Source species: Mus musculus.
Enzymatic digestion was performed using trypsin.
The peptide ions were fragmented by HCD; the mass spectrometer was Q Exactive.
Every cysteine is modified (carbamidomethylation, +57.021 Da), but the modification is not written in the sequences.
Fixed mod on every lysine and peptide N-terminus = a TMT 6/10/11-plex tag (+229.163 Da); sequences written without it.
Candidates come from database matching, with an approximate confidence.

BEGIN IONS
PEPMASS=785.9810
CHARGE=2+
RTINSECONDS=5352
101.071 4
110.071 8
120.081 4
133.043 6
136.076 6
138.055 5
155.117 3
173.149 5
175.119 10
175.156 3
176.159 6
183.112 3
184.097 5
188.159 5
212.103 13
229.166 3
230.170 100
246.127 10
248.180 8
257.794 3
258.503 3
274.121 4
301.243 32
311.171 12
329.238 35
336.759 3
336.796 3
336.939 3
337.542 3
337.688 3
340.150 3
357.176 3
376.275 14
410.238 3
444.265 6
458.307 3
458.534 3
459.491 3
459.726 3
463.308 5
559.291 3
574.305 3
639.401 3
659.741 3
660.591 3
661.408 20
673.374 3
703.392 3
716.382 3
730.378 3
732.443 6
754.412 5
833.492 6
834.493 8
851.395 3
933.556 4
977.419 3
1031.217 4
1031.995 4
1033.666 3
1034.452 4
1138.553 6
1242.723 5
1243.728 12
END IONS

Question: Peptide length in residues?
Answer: A total of 11 residues.

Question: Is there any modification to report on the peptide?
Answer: The answer is no.

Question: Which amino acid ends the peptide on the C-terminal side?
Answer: K (lysine).

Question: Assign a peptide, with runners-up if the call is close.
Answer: VPNVVTAPTSK [99%]

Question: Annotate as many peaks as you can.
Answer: y1 376.275 | y2 463.308 | y4 661.408 | y5 732.443 | y6 833.492 | y10 1242.723 | b1 329.238 | b4 639.401 | a1 301.243 | int(PNV) 311.171 | int(APTS) 357.176 | int(PNVV) 410.238 | whole tag 230.170

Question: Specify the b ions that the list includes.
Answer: b1 and b4.

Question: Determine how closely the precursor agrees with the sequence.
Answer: The calculated m/z comes out at 785.9821, for an error of -1.4 ppm.

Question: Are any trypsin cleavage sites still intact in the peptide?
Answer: No.

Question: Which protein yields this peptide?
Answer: MICAL-like protein 2 (Micall2, Q3TN34), residues 458 to 468.